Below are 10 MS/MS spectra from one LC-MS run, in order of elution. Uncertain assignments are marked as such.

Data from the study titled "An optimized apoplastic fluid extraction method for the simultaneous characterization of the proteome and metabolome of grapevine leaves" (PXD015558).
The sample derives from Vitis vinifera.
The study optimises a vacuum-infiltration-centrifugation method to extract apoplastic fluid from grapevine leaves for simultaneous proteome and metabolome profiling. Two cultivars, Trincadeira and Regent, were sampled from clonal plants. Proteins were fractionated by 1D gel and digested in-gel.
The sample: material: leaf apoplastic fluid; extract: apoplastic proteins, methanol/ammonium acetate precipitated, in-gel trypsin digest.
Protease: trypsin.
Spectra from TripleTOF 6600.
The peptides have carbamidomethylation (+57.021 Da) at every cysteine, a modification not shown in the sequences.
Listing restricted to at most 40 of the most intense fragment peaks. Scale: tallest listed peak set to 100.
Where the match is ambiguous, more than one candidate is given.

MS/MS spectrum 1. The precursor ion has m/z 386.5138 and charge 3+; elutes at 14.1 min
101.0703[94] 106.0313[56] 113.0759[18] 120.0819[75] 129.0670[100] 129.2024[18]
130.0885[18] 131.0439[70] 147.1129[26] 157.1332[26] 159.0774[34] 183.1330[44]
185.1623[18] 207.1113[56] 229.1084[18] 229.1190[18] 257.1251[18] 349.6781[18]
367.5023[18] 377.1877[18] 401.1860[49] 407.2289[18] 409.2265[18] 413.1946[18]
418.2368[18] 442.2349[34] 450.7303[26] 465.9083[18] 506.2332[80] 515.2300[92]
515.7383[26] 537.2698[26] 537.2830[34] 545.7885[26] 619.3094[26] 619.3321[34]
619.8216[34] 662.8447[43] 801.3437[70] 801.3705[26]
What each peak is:
  147.1129 y1
  801.3437 y6
  401.1860 y6^2+
  450.7303 y7^2+
  515.2300 y8^2+
  129.0670 b2
  506.2332 b9^2+
  130.0885 y1-NH3
  101.0703 a2
  515.7383 y8^2+ M+1
Shortlist:
* GAEVCEEHVK, probability 90%

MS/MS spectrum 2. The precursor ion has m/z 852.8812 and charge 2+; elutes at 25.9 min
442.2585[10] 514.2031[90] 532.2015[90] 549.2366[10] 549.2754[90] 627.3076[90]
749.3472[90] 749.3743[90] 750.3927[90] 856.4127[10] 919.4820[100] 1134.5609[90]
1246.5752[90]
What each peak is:
  549.2366 y4
  749.3743 y6
  919.4820 y8
  1134.5609 y10
  532.2015 y4-NH3
  1246.5752 y11-NH3
Shortlist:
* DDPNENTGISIQNCK, probability 90%

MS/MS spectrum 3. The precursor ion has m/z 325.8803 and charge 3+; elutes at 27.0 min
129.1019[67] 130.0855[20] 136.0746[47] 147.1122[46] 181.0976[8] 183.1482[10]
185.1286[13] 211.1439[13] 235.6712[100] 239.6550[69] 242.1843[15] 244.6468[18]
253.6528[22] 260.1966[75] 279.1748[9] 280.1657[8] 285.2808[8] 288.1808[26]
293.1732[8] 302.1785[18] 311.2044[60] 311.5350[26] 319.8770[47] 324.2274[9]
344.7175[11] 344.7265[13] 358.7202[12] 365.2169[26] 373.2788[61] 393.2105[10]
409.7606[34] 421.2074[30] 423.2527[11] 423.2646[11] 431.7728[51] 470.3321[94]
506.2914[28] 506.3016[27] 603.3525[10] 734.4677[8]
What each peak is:
  147.1122 y1
  260.1966 y2
  373.2788 y3
  470.3321 y4
  235.6712 y4^2+
  431.7728 y7^2+
  288.1808 y7^3+
  242.1843 b2
  506.3016 b4
  253.6528 b4^2+
  603.3525 b5
  302.1785 b5^2+
  358.7202 b6^2+
  129.1019 y1-H2O
  130.0855 y1-NH3
  423.2646 y7-NH3^2+
  244.6468 b4-H2O^2+
  293.1732 b5-H2O^2+
  319.8770 prec-H2O^3+
  183.1482 internal PL-CO
  211.1439 internal PL
  324.2274 internal PLL
  393.2105 internal KYT
  136.0746 immonium Y
Shortlist:
* IKYTPLLK, probability 99%

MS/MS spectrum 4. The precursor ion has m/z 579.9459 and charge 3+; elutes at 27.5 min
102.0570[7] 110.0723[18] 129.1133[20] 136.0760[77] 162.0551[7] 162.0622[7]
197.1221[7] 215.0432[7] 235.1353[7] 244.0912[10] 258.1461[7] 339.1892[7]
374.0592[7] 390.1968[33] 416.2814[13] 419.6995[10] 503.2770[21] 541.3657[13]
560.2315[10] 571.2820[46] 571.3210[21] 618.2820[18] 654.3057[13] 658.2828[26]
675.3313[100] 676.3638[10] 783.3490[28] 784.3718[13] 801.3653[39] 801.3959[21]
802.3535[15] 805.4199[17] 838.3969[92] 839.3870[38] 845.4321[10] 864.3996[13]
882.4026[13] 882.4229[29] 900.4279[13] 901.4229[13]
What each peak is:
  390.1968 y3
  503.2770 y4
  675.3313 y6
  838.3969 y7
  419.6995 y7^2+
  801.3653 b7
  900.4279 b8
  618.2820 b11^2+
  258.1461 y2-H2O
  654.3057 b6-H2O
  783.3490 b7-H2O
  882.4229 b8-H2O
  102.0570 a1
  244.0912 internal NE
  136.0760 immonium Y
  839.3870 y7 M+1
  901.4229 b8 M+1
Shortlist:
* ELKEGDEVYGDINEK, probability 90%

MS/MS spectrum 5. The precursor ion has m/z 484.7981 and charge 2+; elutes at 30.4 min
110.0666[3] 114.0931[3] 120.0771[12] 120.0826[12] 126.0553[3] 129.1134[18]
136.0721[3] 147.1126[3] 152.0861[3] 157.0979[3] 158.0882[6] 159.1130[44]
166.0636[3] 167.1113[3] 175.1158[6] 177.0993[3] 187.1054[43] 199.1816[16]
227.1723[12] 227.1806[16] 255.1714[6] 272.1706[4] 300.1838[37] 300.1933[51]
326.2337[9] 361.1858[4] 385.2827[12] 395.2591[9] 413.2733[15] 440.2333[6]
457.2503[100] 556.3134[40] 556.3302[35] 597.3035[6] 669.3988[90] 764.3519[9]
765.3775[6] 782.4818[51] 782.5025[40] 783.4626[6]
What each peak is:
  175.1158 y1
  457.2503 y4
  556.3134 y5
  669.3988 y6
  782.4818 y7
  187.1054 b2
  300.1933 b3
  413.2733 b4
  158.0882 y1-NH3
  440.2333 y4-NH3
  395.2591 b4-H2O
  159.1130 a2
  385.2827 a4
  199.1816 internal LL-CO
  227.1723 internal LL
  129.1134 immonium R
Shortlist:
* SVLLVPQGR, probability 99%

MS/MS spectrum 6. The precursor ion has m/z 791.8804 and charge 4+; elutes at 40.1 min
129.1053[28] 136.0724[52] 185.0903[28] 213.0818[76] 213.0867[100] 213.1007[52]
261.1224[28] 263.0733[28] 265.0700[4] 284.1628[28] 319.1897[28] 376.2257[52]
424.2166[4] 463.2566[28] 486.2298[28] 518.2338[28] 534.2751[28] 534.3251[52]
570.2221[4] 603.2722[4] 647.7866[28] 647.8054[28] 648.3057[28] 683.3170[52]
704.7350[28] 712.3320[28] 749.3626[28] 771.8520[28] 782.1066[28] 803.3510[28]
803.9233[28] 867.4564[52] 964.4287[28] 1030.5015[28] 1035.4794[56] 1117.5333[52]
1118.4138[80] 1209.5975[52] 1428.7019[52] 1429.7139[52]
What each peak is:
  319.1897 y3
  376.2257 y4
  463.2566 y5
  534.2751 y6
  867.4564 y9
  1030.5015 y10
  1117.5333 y11
  1428.7019 y14
  263.0733 b2
  570.2221 b5
  964.4287 b9
  1035.4794 b10
  518.2338 b10^2+
  647.7866 b13^2+
  683.3170 b14^2+
  712.3320 b22^3+
  129.1053 y1-H2O
  603.2722 b12-H2O^2+
  803.3510 b17-H2O^2+
  185.0903 internal PD-CO
  213.0867 internal PD
  261.1224 internal M(ox)I
  1429.7139 y14 M+1
Shortlist:
* DM(ox)IGHGTHVASTAAGNSLPDVSYYGLASGTAK, probability 90%

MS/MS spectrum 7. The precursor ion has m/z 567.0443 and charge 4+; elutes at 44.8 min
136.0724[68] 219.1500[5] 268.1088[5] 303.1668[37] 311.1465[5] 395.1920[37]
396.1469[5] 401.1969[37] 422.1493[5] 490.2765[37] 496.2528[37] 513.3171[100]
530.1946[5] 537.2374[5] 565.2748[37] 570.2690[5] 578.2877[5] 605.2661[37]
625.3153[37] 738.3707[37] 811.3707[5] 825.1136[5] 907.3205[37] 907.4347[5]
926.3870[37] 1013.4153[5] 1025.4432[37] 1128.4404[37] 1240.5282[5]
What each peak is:
  513.3171 y9^2+
  565.2748 b5
  811.3707 b7
  926.3870 b8
  1013.4153 b9
  1240.5282 b11
  401.1969 b4-NH3
Shortlist:
* RFGGFMDDSNIPTQALALRR, probability 90%

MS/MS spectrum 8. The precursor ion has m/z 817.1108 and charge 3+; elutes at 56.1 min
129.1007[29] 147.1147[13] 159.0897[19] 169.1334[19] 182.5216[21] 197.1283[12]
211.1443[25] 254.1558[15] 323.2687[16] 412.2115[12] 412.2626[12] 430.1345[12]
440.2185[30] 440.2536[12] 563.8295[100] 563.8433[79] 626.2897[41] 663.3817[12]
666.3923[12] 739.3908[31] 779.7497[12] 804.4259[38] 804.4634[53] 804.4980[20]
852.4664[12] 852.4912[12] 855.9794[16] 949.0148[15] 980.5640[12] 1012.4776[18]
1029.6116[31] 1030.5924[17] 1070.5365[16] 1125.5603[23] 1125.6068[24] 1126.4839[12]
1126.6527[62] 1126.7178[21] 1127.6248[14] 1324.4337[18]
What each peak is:
  147.1147 y1
  804.4634 y8
  1029.6116 y10
  1126.6527 y11
  563.8295 y11^2+
  855.9794 y17^2+
  949.0148 y18^2+
  1070.5365 y20^2+
  211.1443 b2
  739.3908 b6
  852.4664 b7
  1125.5603 b10
  129.1007 y1-H2O
  169.1334 internal PV-CO
  197.1283 internal PV
  666.3923 internal PPKPFV
  159.0897 immonium W
Shortlist:
* IPVGWWIASDPTPPKPFVGGSLK, probability 90%

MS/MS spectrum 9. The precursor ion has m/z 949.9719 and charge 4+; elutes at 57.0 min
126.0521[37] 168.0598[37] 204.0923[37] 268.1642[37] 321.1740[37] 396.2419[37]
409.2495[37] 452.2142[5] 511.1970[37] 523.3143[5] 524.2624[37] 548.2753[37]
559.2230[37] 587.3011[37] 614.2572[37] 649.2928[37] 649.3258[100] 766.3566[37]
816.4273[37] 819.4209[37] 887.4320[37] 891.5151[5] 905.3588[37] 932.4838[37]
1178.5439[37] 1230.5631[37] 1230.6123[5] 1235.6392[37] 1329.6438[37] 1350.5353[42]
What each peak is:
  409.2495 y3
  524.2624 y4
  1230.5631 y10
  1329.6438 y11
  816.4273 b7
  887.4320 b8
  1178.5439 b11
  452.2142 b4-NH3
  268.1642 internal PGL
Shortlist:
* KNPEAEFAYGAGNIDPVKAIDPGLVYDADEIDYVK, probability 60%

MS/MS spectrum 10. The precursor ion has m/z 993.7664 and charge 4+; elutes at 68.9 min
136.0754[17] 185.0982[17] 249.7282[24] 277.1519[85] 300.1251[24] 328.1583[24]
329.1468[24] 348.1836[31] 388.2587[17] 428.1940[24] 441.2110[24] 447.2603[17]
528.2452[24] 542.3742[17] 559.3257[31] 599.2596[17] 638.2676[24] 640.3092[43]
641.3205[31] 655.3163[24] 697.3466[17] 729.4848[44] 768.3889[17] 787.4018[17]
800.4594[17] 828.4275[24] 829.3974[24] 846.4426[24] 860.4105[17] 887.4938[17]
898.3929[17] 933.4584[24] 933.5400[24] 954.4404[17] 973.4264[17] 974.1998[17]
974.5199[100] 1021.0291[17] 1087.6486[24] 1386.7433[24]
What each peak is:
  388.2587 y3
  559.3257 y5
  800.4594 y8
  887.4938 y9
  974.5199 y10
  1087.6486 y11
  1386.7433 y14
  1021.0291 y20^2+
  277.1519 b2
  348.1836 b3
  447.2603 b4
  846.4426 b8
  933.4584 b9
  828.4275 b8-H2O
  829.3974 b8-NH3
  300.1251 internal NNA
  328.1583 internal QAQ
  329.1468 internal SPSG
  428.1940 internal PAMQ
  441.2110 internal PSGAQ
  655.3163 internal PAMQNI
  136.0754 immonium Y
Shortlist:
* YIAVGNEVSPSGAQAQFVLPAMQNINNAISSAGLGNQIK, probability 90%